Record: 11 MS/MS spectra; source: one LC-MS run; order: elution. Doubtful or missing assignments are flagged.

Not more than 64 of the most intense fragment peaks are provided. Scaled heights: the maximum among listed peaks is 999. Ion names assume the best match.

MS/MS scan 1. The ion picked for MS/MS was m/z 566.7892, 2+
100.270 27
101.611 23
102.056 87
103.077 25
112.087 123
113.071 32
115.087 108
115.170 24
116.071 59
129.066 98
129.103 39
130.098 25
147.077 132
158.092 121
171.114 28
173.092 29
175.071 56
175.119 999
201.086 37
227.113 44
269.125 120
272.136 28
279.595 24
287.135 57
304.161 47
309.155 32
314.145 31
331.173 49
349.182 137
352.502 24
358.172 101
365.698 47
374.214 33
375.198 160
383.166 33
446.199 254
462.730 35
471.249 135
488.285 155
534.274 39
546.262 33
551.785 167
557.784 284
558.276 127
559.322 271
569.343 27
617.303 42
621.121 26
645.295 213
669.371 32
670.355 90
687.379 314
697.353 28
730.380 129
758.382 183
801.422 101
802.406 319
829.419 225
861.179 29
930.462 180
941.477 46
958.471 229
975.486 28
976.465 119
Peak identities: 175.119 is y1 +R, 304.161 is y2 +E, 375.198 is y3 +A, 488.285 is y4 +L, 559.322 is y5 +A, 687.379 is y6 +Q, 802.406 is y7 +D, 175.071 is b2 +SS, 331.173 is b3 +R, 446.199 is b4 +D, 645.295 is b6 +QA, 758.382 is b7 +L, 829.419 is b8 +A, 958.471 is b9 +E, 158.092 is y1-17, 287.135 is y2-17, 358.172 is y3-17, 669.371 is y6-18, 670.355 is y6-17, 941.477 is y8-17, 314.145 is b3-17, 147.077 is a2, 617.303 is a6, 730.380 is a7, 801.422 is a8, 930.462 is a9, 557.784 is prec-18(2+), 558.276 is prec-17(2+), 173.092 is AE-28 internal, 201.086 is AE internal, 272.136 is RD internal, 102.056 is Imm-E, 112.087 is Imm-R-17
Candidate sequences: {"SSRDQALAER": "99%"}
Precursor error: +0.5 ppm
Bond coverage: 8 of 9
From protein: Methylmalonyl-CoA mutase, mitochondrial (MMUT, P22033)
Residues whose order the peaks leave open: none

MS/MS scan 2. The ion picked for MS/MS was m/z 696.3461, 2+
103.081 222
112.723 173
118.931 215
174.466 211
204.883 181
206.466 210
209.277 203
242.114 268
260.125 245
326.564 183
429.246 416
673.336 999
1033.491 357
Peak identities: 429.246 is y5, 673.336 is y7 +PM(ox), 1033.491 is y11, 260.125 is b3 +SAT, 242.114 is b3-18
Candidate sequences: {"SATVSSSVPM(ox)PAGGK": "90%"}
Precursor error: +1.0 ppm
Bond coverage: 4 of 14
From protein: Spermatogenesis-associated protein 20 (SPATA20, Q8TB22)
Residues whose order the peaks leave open: S1-T3, S5-V8, P9-M10, P11-K15

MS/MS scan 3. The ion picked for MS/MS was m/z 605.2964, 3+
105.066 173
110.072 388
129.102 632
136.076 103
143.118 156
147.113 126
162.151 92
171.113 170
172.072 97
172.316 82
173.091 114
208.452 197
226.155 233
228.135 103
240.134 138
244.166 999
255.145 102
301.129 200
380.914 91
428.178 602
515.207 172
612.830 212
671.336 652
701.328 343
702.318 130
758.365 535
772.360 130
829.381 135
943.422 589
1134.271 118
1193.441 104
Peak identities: 147.113 is y1 +K, 244.166 is y2 +P, 671.336 is y6, 758.365 is y7 +S, 301.129 is b2 +HY, 701.328 is b6, 772.360 is b7 +A, 829.381 is b8 +G, 943.422 is b9 +N, 129.102 is y1-18, 226.155 is y2-18, 143.118 is GL-28 internal, 171.113 is GL internal, 172.072 is GN internal, 228.135 is NI internal, 428.178 is PSQD internal, 110.072 is Imm-H, 136.076 is Imm-Y
Candidate sequences: {"HYGLTEAGNISPSQDPK": "99%"}
Precursor error: +1.7 ppm
Bond coverage: 9 of 16
From protein: Spermatogenesis-associated protein 20 (SPATA20, Q8TB22)
Residues whose order the peaks leave open: H1-Y2, G3-E6, P12-D15

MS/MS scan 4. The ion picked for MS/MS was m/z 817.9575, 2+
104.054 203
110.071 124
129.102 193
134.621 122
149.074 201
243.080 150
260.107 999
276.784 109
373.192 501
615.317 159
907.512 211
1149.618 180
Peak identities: 907.512 is y8, 260.107 is b2 +MQ, 373.192 is b3 +L, 615.317 is b5 +LE, 129.102 is y1-18, 243.080 is b2-17, 104.054 is Imm-M
Candidate sequences: {"MQLLEIITTEKTSK": "90%"}
Precursor error: +2.7 ppm
Bond coverage: 4 of 13
From protein: Trifunctional enzyme subunit alpha, mitochondrial (HADHA, P40939)
Residues whose order the peaks leave open: M1-Q2, L4-E5, I7-K14

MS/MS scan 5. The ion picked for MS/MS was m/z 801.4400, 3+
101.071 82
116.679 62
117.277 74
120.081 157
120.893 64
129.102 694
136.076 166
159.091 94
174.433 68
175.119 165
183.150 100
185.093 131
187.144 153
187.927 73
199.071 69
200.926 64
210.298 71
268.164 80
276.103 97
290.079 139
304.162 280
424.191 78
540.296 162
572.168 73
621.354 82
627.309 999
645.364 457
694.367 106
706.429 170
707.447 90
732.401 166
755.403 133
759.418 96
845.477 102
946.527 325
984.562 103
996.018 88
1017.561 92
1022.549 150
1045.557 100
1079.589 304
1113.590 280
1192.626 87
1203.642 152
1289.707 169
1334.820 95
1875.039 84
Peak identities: 175.119 is y1 +R, 304.162 is y2 +E, 627.309 is y5 +PPE, 755.403 is y6 +K, 1022.549 is y9 +PGL, 1079.589 is y10 +G, 540.296 is y10(2+), 1289.707 is y12 +PL, 645.364 is y12(2+), 759.418 is y14(2+) +VE, 984.562 is b9, 1113.590 is b10 +E, 1192.626 is b11-18, 268.164 is PLG internal, 101.071 is Imm-Q
Candidate sequences: {"KMGLVDQLVEPLGPGLKPPEER": "90%"}
Precursor error: -2.4 ppm
Bond coverage: 9 of 21
From protein: Trifunctional enzyme subunit alpha, mitochondrial (HADHA, P40939)
Residues whose order the peaks leave open: K1-L8, P11-L12, P14-L16, P18-E20

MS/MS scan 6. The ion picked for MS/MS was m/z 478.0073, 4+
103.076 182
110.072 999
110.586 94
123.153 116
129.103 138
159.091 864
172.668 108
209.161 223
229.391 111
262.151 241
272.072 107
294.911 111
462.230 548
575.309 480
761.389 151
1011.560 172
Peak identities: 262.151 is y2 +SR, 462.230 is y4 +AE, 575.309 is y5 +I, 761.389 is y6 +W, 1011.560 is b9, 110.072 is Imm-H, 159.091 is Imm-W
Candidate sequences: {"KLYAHEVVAHWIAESR": "90%"}
Precursor error: -0.3 ppm
Bond coverage: 5 of 15
From protein: Acyl-CoA dehydrogenase family member 11 (ACAD11, Q709F0)
Residues whose order the peaks leave open: K1-A9, A13-E14, S15-R16

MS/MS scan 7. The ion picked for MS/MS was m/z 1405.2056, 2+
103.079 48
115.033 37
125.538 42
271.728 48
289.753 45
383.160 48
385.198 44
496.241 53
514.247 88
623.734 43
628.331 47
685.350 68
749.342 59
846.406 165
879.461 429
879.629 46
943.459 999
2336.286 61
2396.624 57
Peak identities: 749.342 is y7, 846.406 is y8 +P, 943.459 is y9 +P, 514.247 is b5, 685.350 is y7-64, 879.461 is y9-64, 383.160 is b4-18, 496.241 is b5-18
Candidate sequences: {"EAEALLQSMGLTPESPIVPPPM(ox)SPSSK": "60%"}

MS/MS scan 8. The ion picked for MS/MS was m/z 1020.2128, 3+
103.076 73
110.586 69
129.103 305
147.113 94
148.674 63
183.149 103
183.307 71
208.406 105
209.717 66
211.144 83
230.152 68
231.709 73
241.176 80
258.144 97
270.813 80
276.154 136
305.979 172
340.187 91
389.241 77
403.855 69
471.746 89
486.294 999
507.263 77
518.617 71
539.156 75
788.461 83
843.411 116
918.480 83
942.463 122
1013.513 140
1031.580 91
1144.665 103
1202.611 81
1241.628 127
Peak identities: 147.113 is y1 +K, 276.154 is y2 +E, 389.241 is y3 +L, 486.294 is y4 +P, 918.480 is y8, 1031.580 is y9 +L, 1144.665 is y10 +I, 843.411 is b9, 471.746 is b10(2+) +V, 1013.513 is b11 +A, 507.263 is b11(2+), 1241.628 is b13 +ID, 129.103 is y1-18, 258.144 is y2-18, 183.149 is IP-28 internal, 211.144 is IP internal, 340.187 is PLE internal
Candidate sequences: {"VRGDVGMAGVAIDTVEDTKILFDGIPLEK": "90%"}
Precursor error: +3.6 ppm
Bond coverage: 11 of 28
From protein: Methylmalonyl-CoA mutase, mitochondrial (MMUT, P22033)
Residues whose order the peaks leave open: V1-G9, I12-D13, T14-K19, F22-I25

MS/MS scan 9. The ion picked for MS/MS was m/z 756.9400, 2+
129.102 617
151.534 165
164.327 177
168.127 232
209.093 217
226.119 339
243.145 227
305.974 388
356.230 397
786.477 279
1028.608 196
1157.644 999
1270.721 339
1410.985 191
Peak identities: 786.477 is y7, 1028.608 is y9 +EL, 1157.644 is y10 +E, 1270.721 is y11 +I, 243.145 is b2 +NK, 356.230 is b3 +I, 226.119 is b2-17
Candidate sequences: {"NKIEELLASLLNR": "90%"}
Precursor error: -1.1 ppm
Bond coverage: 4 of 12
From protein: DNA polymerase iota (POLI, Q9UNA4)
Residues whose order the peaks leave open: N1-K2, E5-L6, L7-R13

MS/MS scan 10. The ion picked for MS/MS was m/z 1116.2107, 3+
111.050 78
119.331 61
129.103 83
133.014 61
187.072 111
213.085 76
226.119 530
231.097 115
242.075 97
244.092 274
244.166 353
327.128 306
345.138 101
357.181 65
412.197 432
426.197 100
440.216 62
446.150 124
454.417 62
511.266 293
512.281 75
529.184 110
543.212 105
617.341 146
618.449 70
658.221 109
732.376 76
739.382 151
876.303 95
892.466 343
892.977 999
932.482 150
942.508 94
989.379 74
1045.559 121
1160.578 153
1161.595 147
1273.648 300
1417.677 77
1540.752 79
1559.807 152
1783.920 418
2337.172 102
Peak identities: 244.166 is y2 +PK, 617.341 is y5 +KNM, 732.376 is y6 +D, 932.482 is y8 +TV, 1045.559 is y9 +I, 1160.578 is y10 +D, 1783.920 is y15, 892.466 is y15(2+), 446.150 is b5, 129.103 is y1-18, 1161.595 is y20-18(2+), 242.075 is b3-18, 529.184 is b6-18, 658.221 is b7-18, 876.303 is b9-18, 989.379 is b10-18, 244.092 is GGE internal, 327.128 is NET-18 internal, 345.138 is NET internal, 412.197 is PQW internal, 511.266 is VPQW internal
Candidate sequences: {"DSGGETESMLLNETVPQWVIDITVDKNMPK": "90%"}
Precursor error: -0.2 ppm
Bond coverage: 8 of 29
From protein: WD repeat-containing protein 48 (WDR48, Q8TAF3)
Residues whose order the peaks leave open: D1-E5, T6-V15, P16-I20, T23-V24, K26-M28, P29-K30

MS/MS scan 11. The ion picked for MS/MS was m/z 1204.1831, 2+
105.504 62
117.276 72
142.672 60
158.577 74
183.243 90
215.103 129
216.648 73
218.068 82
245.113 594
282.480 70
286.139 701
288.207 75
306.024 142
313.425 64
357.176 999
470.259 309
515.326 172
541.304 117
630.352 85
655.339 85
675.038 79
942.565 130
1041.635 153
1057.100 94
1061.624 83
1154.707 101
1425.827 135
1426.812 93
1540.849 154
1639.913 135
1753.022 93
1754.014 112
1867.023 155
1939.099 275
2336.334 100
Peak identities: 515.326 is y4, 630.352 is y5 +D, 942.565 is y8 +ALK, 1041.635 is y9 +V, 1154.707 is y10 +L, 1425.827 is y13 +AEA, 1540.849 is y14 +D, 1639.913 is y15 +V, 1753.022 is y16 +L, 1867.023 is y18 +GG, 1061.624 is y21(2+) +AIA, 215.103 is b2 +DV, 286.139 is b3 +A, 357.176 is b4 +A, 470.259 is b5 +I, 541.304 is b6 +A, 655.339 is b8 +GG, 1754.014 is y16 M+1
Candidate sequences: {"DVAAIAGGLVDAEALVALKDLLNR": "99%"}
Precursor error: +1.4 ppm
Bond coverage: 14 of 23
From protein: NADH-ubiquinone oxidoreductase 75 kDa subunit, mitochondrial (NDUFS1, P28331)
Residues whose order the peaks leave open: D1-V2, A12-A14, A17-K19, L21-R24

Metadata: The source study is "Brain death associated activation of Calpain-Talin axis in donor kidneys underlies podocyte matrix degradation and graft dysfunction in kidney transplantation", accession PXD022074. Species: Homo sapiens. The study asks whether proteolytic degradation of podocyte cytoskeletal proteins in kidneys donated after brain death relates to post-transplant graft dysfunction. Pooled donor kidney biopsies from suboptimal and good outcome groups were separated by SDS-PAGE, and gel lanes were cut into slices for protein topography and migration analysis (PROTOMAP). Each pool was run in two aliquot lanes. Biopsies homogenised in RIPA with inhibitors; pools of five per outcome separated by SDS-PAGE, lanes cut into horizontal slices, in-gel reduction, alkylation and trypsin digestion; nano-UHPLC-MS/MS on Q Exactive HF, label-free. Conditions of this sample: run type: fraction series; material: kidney cortex biopsy, pooled; fraction: gel slice 09. Digest: trypsin. Instrument | Q Exactive HF.